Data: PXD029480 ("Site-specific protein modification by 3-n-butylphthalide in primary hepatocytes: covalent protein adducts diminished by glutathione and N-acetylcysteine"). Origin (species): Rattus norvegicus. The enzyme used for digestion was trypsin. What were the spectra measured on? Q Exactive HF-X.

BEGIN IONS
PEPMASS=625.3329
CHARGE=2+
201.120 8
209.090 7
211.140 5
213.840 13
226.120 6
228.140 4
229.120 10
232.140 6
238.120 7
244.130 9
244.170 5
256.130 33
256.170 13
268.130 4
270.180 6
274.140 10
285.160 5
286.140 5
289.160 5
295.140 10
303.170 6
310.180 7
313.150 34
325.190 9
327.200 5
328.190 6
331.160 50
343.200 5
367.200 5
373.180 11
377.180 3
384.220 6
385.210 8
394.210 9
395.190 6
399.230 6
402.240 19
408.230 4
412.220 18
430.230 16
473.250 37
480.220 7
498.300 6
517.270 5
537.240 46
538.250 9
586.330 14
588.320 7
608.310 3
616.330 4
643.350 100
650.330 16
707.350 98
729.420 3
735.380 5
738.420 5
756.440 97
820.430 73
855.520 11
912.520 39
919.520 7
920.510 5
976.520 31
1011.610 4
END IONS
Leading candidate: SSVGVLGLGTM(ox)GR
Confidence: 0.99
Lower-ranked matches: none
Monoisotopic mass: 1248.6496 Da | From protein: Peroxisomal bifunctional enzyme (Ehhadh, P07896) | Location: 297-309 | Measured neutral mass: 1248.651 Da | Cleavage: one end was not made by the enzyme
Assigned peaks:
internal-SVG-H2O	226.120
y2	232.140
internal-SVG	244.130
b3-H2O	256.130
internal-GVL	270.180
b3	274.140
b4-H2O	313.150
internal-GVLG	327.200
b4	331.160
internal-SVGV	343.200
b5-H2O	412.220
b5	430.230
y4	480.220
y5	537.240
y6-CH4SO	586.330
precursor-H2O++	616.330
y7-CH4SO	643.350
y6	650.330
y7	707.350
y8-CH4SO	756.440
y8	820.430
y10-CH4SO	912.520
y10	976.520